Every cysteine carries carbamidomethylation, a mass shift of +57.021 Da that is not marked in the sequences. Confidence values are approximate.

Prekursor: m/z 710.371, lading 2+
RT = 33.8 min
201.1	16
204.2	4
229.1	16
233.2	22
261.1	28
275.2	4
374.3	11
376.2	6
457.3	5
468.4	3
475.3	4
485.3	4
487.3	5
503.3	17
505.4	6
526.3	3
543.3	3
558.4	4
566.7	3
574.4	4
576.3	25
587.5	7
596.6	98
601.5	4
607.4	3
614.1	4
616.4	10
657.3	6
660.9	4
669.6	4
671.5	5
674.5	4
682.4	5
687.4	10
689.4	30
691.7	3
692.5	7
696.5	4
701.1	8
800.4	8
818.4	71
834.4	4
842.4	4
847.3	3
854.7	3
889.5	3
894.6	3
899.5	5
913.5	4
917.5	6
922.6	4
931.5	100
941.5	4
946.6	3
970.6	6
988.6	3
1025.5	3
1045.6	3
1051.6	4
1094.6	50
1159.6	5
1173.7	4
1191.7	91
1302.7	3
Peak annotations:
204.2 → y2
275.2 → y3
376.2 → y4
505.4 → y5
576.3 → y6
689.4 → y7
818.4 → y8
931.5 → y9
1094.6 → y10
1191.7 → y11
596.6 → y11 2+
660.9 → y12 2+
229.1 → b2
487.3 → y5-H2O
558.4 → y6-H2O
671.5 → y7-H2O
800.4 → y8-H2O
913.5 → y9-H2O
1173.7 → y11-H2O
1302.7 → y12-H2O
201.1 → a2
574.4 → a5
Top hit: VEPYIEIAETAGK
Conf.: 99%
Formula: C64H102N14O22; Theoretical neutral mass: 1418.7293 Da; Bond coverage: 11 of 12; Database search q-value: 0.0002; Residues whose order the peaks leave open: G12-K13

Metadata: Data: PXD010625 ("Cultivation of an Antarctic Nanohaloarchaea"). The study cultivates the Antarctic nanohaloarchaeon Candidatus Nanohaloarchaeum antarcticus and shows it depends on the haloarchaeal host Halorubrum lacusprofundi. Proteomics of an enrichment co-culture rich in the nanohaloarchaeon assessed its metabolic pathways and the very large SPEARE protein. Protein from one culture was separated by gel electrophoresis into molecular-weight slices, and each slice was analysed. The sample: run type: fraction series; organism: Candidatus Nanohaloarchaeum antarcticus with Halorubrum lacusprofundi (enrichment co-culture); material: cells (whole cell protein extract); extract: SDS-PAGE gel slice, in-gel trypsin digest; fraction: gel slice 95-175 kDa. For digestion, trypsin was used. The measurements were made on Orbitrap Fusion Lumos. Fragment m/z values are accurate only to about 0.5.